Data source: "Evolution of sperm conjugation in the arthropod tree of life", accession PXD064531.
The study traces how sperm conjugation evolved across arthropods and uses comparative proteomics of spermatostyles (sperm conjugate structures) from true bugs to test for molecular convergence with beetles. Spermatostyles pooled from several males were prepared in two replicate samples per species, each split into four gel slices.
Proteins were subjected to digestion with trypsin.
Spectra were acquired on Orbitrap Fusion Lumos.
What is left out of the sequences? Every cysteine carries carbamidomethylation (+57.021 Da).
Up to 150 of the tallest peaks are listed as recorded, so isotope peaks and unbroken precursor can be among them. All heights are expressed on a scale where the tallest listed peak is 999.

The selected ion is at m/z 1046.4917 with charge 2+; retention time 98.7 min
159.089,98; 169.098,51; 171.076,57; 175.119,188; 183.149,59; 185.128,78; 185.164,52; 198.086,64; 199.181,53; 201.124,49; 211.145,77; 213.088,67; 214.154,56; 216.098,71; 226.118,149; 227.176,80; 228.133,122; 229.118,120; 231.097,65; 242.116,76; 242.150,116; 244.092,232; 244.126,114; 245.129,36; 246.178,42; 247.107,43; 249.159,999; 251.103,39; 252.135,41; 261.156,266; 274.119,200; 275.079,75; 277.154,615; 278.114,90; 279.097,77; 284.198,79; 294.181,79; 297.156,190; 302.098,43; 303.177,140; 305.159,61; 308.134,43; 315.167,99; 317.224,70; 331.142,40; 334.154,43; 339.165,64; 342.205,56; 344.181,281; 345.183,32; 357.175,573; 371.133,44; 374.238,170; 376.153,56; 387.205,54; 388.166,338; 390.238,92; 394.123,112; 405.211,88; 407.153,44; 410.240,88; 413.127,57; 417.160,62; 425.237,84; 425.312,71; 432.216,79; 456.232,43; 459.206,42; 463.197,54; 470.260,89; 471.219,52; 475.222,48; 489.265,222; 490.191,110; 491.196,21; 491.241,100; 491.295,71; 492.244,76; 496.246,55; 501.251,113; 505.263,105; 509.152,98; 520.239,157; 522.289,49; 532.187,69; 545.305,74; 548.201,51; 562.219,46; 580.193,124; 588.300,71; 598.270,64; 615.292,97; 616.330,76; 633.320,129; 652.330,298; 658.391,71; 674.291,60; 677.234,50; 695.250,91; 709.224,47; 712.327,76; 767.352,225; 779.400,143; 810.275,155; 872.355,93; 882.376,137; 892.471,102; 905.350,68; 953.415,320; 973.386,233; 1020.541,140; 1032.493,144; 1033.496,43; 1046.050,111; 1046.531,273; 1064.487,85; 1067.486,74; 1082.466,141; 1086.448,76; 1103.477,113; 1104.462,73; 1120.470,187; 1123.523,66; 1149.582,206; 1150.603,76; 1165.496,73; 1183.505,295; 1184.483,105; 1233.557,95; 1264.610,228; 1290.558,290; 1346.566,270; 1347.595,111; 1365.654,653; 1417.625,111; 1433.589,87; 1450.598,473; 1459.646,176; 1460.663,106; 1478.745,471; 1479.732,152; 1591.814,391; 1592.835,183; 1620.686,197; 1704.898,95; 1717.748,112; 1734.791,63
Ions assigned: 261.156 -> y2; 374.238 -> y3; 489.265 -> y4; 652.330 -> y5; 767.352 -> y6; 882.376 -> y7; 953.415 -> y8; 1082.466 -> y9; 1183.505 -> y10; 1346.566 -> y11; 1459.646 -> y12; 277.154 -> b2; 390.238 -> b3; 505.263 -> b4; 633.320 -> b5; 244.126 -> y2-17; 1165.496 -> y10-18; 249.159 -> a2; 302.098 -> ADD internal; 357.175 -> LDQ internal; 394.123 -> DDY internal; 405.211 -> QLY internal; 417.160 -> TEAD internal; 470.260 -> ILDQ internal; 509.152 -> DDYD internal; 520.239 -> DQLY internal; 245.129 -> y2-17 iso1
Ranked matches:
1) YILDQLYTEADDYDINK: 0.99
Molecular formula: C94H138N20O34
Precursor mass error: +0.2 ppm
Bonds covered: 14 of 16
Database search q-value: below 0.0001
Observed mass: 2090.969 Da
Probable second peptide in the scan: LNCILLTDEQIYALEQR (2+), giving 175.119 -> y1; 228.133 -> b2; 303.177 -> y2; 388.166 -> b3; 432.216 -> y3; 545.305 -> y4; 779.400 -> y6; 1020.541 -> y8; 1149.582 -> y9; 1264.610 -> y10; 1365.654 -> y11; 1478.745 -> y12; 1704.898 -> y14